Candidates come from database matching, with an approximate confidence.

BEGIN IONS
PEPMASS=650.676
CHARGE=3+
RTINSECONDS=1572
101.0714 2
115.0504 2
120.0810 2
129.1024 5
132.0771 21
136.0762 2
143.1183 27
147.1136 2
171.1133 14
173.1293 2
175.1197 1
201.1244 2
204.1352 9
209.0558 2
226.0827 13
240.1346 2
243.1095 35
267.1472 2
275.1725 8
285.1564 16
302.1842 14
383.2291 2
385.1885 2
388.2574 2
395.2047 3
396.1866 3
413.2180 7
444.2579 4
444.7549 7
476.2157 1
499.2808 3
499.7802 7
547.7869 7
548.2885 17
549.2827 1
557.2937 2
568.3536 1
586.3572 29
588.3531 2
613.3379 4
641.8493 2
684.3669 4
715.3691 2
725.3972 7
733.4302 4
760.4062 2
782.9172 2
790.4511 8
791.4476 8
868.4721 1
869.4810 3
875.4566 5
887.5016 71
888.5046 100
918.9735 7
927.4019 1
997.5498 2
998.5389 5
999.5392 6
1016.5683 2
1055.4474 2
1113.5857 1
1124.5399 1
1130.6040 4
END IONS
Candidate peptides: {"LSGENPAGVEKGFFDKVR": "90%"}
Chemical formula: C87H136N24O27
Calculated mass: 1949.0007 Da
Share of listed intensity explained: 6%
From protein: Chaperone protein DnaJ (dnaJ, A0A1M6AB14)
Residues whose order the peaks leave open: G3-N5, P6-K11, G12-V17
Matched peaks: 175.1197 [y1], 868.4721 [y7], 725.3972 [y13(2+)], 875.4566 [y16(2+)], 918.9735 [y17(2+)], 201.1244 [b2], 240.1346 [b3-18], 173.1293 [a2], 120.0810 [immonium F]
Another precursor seems to contribute: GINQPGFPTLAGK (2+), giving 147.1136 [y1], 171.1133 [b2], 204.1352 [y2], 275.1725 [y3], 285.1564 [b3], 388.2574 [y4], 413.2180 [b4], 586.3572 [y6], 733.4302 [y7], 790.4511 [y8], 887.5016 [y9]

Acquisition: Taxon: Desulfofundulus sp. TPOSR. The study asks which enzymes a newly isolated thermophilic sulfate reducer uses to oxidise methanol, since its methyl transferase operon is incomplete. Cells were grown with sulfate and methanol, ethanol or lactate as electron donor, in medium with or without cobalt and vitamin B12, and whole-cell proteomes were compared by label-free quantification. Sample details: strain: TPOSR (DSM 110707); genome: GCF_011393055.1; material: cells; treatment: lactate (20 mM) as electron donor; time: mid-exponential phase. Protein digestion was performed with trypsin. Instrument = Orbitrap Exploris 480; fragmentation = HCD.